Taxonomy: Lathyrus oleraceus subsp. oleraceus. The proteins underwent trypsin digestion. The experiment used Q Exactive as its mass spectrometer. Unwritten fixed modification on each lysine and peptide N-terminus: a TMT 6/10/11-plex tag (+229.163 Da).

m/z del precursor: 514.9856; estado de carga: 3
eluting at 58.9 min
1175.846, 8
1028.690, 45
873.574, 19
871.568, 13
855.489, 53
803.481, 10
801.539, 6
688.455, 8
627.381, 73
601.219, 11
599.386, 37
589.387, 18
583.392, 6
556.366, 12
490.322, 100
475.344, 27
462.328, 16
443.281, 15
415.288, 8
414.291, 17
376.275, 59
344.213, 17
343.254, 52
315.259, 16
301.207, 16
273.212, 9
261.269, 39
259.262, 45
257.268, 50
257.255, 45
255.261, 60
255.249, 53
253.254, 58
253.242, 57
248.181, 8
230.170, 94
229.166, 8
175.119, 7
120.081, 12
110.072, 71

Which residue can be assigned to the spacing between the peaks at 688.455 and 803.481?
The gap equals 115.026 and corresponds to aspartate (D), which has a residue mass of 115.027.

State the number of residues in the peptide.
Residue count: 9.

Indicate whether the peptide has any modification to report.
None to report.

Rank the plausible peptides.
LFHIDVNVK (firm)

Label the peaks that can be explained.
[(376.275, "y1"), (475.344, "y2"), (589.387, "y3"), (688.455, "y4"), (803.481, "y5"), (343.254, "b1"), (490.322, "b2"), (627.381, "b3"), (855.489, "b5"), (315.259, "a1"), (462.328, "a2"), (599.386, "a3"), (110.072, "imm H"), (120.081, "imm F"), (230.170, "tag ion")]

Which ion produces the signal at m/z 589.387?
It is y3 at m/z 589.387: the last 3 residues (NVK), charge 1+.

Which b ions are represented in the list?
b1, b2, b3 and b5.

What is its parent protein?
Protein disulfide-isomerase (KIW84_057702, A0A9D4X3V5, Pisum sativum), residues 245 to 253.

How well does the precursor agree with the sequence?
Error in ppm: +0.9 (calculated m/z 514.9851).